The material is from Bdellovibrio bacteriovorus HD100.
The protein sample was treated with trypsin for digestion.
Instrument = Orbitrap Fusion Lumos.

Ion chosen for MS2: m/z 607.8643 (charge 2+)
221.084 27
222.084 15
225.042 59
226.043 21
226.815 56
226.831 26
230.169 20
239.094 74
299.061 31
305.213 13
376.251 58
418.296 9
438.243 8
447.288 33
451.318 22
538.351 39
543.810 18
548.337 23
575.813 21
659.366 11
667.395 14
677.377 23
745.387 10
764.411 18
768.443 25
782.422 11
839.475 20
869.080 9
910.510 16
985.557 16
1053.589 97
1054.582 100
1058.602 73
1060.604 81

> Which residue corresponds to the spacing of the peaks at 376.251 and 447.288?
Subtraction gives 71.037, which matches the residue mass of alanine (A) (71.037).

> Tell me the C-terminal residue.
R = arginine.

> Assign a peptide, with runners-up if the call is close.
(+304.21)-AATEIHLR (fairly high, 95%)

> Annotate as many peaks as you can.
y4 = 538.351, y5 = 667.395, y6 = 768.443, y7 = 839.475, b1 = 376.251, b2 = 447.288, b3 = 548.337, b4 = 677.377, b4-H2O = 659.366, whole tag = 305.213

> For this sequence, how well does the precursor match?
The error is +3.0 ppm relative to the theoretical m/z of 607.8625.

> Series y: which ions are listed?
y4, y5, y6 and y7.

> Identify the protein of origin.
Translocation and assembly module TamB C-terminal domain-containing protein (Bd1556, Q6MMR7), residues 404 to 411.